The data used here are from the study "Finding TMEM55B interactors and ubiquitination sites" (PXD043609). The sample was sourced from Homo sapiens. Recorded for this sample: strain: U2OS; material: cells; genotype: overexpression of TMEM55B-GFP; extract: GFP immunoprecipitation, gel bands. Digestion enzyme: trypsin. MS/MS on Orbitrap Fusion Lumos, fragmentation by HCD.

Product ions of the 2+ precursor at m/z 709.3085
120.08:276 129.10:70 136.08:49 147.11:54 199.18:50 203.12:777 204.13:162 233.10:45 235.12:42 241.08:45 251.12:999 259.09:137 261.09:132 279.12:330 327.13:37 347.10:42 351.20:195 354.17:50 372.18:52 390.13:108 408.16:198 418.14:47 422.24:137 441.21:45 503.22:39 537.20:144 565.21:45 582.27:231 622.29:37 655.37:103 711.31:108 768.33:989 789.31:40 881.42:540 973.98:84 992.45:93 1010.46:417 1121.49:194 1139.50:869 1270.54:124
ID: FMEELGEC[+57.0215]AFGK (confidence 0.99)
PTMs: carbamidomethylation on C8; Molecular formula: C62H92N14O20S2; Error: -2.1 ppm; Intensity explained: 84%; Backbone bonds with an ion: 11 of 11; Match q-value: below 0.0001; Protein's organism: Homo sapiens; Precursor neutral mass: 1416.602 Da; Order taken from the database: none
Assignments: 251.12 a2; 768.33 y7; 1139.50 y10; 881.42 y8; 1010.46 y9; 279.12 b2; 120.08 imm. F; 582.27 y5; 408.16 b3; 351.20 y3; 1121.49 y10-H2O; 204.13 y2; 537.20 b4; 259.09 EE internal; 422.24 y4; 261.09 ME internal; 1270.54 y11; 390.13 MEE internal; 711.31 y6; 992.45 y9-H2O; 129.10 y1-H2O; 147.11 y1; 372.18 EEL internal; 354.17 EEL-H2O internal; 418.14 GEC[+57.0215]A internal; 233.10 ME-CO internal; 241.08 EE-H2O internal; 441.21 y8++; 347.10 GEC[+57.0215] internal; 503.22 MEEL internal